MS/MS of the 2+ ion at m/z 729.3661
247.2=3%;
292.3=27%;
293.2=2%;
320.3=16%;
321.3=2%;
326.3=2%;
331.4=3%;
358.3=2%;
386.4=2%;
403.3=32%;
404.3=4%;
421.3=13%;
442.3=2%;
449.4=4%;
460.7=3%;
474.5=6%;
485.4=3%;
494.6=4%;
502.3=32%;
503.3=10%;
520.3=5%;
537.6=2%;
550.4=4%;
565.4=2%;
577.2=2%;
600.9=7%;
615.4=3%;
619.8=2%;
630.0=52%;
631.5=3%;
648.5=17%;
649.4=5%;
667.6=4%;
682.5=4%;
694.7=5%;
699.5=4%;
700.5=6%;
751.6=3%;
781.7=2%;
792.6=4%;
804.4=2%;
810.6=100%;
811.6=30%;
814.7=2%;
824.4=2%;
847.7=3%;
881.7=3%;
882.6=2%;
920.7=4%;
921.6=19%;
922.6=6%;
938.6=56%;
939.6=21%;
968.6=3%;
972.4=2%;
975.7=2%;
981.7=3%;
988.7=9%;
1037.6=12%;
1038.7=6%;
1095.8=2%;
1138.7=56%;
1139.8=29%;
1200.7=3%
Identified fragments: [(449.4, "y4"), (550.4, "y5 +T"), (810.6, "y7 +PY"), (938.6, "y8 +Q"), (1037.6, "y9 +V"), (1138.7, "y10 +T"), (320.3, "b2 +[+57.0215]-YV"), (421.3, "b3 +T"), (520.3, "b4 +V"), (648.5, "b5 +Q"), (792.6, "y7-H2O"), (920.7, "y8-H2O"), (921.6, "y8-NH3"), (403.3, "b3-H2O"), (502.3, "b4-H2O"), (631.5, "b5-NH3"), (292.3, "a2"), (981.7, "a8"), (503.3, "b4-H2O 13C"), (649.4, "b5 13C"), (811.6, "y7 13C"), (922.6, "y8-NH3 13C"), (939.6, "y8 13C"), (1038.7, "y9 13C"), (1139.8, "y10 13C")]
Plausible peptides: {"[+57.0215]-YVTVQPYTSQSK": "medium"}
Precursor neutral mass: 1456.718 Da

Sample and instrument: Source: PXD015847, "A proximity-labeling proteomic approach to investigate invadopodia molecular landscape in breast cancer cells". The sample is from Homo sapiens. The sample: strain: MDA-MB-231; material: cells; extract: avidin pulldown of biotinylated proteins. Cleaved with trypsin. Tandem mass spectra were obtained on LTQ Orbitrap Velos. Low-resolution MS/MS; allow 0.5 m/z on fragment masses.